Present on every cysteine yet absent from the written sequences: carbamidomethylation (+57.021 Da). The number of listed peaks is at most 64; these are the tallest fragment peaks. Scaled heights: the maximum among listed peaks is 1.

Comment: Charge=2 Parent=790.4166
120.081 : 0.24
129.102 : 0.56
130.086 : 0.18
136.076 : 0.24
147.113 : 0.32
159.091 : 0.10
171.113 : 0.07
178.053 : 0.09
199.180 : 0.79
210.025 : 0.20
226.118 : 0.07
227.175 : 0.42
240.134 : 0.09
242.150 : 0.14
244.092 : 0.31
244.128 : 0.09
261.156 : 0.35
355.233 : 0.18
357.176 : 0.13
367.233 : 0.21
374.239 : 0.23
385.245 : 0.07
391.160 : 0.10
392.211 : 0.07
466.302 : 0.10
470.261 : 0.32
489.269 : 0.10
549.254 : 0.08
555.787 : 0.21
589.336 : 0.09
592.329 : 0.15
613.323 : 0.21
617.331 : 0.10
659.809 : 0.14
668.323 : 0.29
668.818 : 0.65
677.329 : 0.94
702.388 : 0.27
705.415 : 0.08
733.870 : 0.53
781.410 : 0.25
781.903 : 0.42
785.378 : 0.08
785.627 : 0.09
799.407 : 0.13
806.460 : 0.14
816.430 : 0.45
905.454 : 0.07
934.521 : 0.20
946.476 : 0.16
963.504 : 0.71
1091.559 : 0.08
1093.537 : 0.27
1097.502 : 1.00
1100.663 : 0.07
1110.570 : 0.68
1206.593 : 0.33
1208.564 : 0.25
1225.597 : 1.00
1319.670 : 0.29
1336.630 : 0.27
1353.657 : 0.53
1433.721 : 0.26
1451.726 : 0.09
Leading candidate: LLQDFFNGRDLNK, probability 99%
Chemical formula: C71H110N20O21 | Monoisotopic mass: 1578.8154 Da | Matched intensity: 79% | Bonds covered: 11 of 12 | Source protein: Heat shock 70 kDa protein 1A (HSPA1A, P0DMV8) | Location: 349-361 | Species: Homo sapiens | Measured neutral mass: 1578.819 Da
Fragment matches: {"imm(F)": 120.081, "y1-H2O+": 129.102, "y1-NH3+": 130.086, "y1+": 147.113, "a2+": 199.180, "b2+": 227.175, "int LQ": 242.150, "int QD": 244.092, "y2-NH3+": 244.128, "y2+": 261.156, "b3+": 355.233, "int LQD": 357.176, "y3+": 374.239, "int QDF": 391.160, "b4+": 470.261, "y4+": 489.269, "y9++": 555.787, "a5+": 589.336, "b5+": 617.331, "y11-H2O++": 668.323, "y11-NH3++": 668.818, "y11++": 677.329, "y6+": 702.388, "y12++": 733.870, "parent-H2O++": 781.410, "parent-NH3++": 781.903, "y7-NH3+": 799.407, "y7+": 816.430, "y8-NH3+": 946.476, "y8+": 963.504, "b9+": 1091.559, "y9-NH3+": 1093.537, "y9+": 1110.570, "b10+": 1206.593, "y10-NH3+": 1208.564, "y10+": 1225.597, "b11+": 1319.670, "y11-NH3+": 1336.630, "y11+": 1353.657, "b12+": 1433.721}

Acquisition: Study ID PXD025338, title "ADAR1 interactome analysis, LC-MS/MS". Sample from Homo sapiens. Sample details: strain: HEK-293T; material: cells. The digestion used trypsin. Acquisition details: instrument Q Exactive, fragmentation HCD.